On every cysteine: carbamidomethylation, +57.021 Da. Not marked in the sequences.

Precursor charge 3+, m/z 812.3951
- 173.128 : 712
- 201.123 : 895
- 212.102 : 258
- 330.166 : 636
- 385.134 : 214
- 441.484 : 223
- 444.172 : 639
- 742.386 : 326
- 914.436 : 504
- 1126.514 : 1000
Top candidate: SLEIPGSSDPNVIPDGDFSSFVR
Certainty: low
Observed mass: 2434.163 Da
What each peak is:
173.128 a2+
201.123 b2+
212.102 int PN
330.166 b3+
385.134 int PDGD
444.172 int PGSSD
742.386 y6+
914.436 y8+
1126.514 y10+

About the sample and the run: Derived from Rattus norvegicus. Sample details: method: nanoLC-MS/MS, data-dependent acquisition, label-free. Peptides were produced with trypsin as the protease.